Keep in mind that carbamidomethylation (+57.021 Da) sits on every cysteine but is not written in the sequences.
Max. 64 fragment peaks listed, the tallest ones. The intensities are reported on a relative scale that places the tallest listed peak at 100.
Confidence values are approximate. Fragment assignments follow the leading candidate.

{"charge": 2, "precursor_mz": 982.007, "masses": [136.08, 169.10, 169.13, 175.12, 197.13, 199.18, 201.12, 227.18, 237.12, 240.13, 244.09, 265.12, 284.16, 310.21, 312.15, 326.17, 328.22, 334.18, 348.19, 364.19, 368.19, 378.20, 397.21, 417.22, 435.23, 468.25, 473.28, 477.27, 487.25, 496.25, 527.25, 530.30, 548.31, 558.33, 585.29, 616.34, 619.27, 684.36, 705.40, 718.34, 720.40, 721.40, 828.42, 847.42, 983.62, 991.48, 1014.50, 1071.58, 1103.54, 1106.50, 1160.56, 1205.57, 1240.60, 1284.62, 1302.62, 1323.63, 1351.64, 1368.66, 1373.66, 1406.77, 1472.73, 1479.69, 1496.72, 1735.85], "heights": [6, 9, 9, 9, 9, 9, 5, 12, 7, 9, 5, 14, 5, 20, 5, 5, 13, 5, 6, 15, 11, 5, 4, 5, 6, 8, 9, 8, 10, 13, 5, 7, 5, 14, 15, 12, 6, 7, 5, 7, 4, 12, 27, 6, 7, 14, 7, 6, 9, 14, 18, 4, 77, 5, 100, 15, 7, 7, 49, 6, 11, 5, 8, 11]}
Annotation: 136.08: Imm-Y, 199.18: a2, 227.18: b2, 310.21: b3-H2O, 312.15: int(PVD), 328.22: b3, 334.18: int(YVA), 364.19: int(TYV), 378.20: int(LTY), 397.21: y3, 435.23: int(TYVA), 473.28: b4-H2O, 477.27: int(LTYV), 585.29: y5, 619.27: int(PVDGSY), 684.36: y6, 847.42: y7, 991.48: y9, 1106.50: y10, 1205.57: y11, 1284.62: y12-H2O, 1302.62: y12, 1373.66: y13, 1472.73: y14
Proposed sequence: LLTYVAPVDGSYVSTSYK, 99%
PTMs: none
Elemental formula: C91H139N19O29
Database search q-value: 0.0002
Protein: Glycyl-glycine endopeptidase ALE-1 (SRIMR7_10000, A0ABY3YWP4)
Observed mass: 1961.999 Da
Residues the ladder does not order: G10-S11, S14-T15, S16-K18

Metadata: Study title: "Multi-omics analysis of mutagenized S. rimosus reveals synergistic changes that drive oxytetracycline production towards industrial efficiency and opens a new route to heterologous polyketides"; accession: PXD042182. organism=Streptomyces rimosus subsp. rimosus. Recorded for this sample: material: cells. Protein digestion was performed with trypsin. Run on Q Exactive HF. These are deconvoluted peaks, so an ion of higher charge, the precursor included, can appear at its 1+ m/z.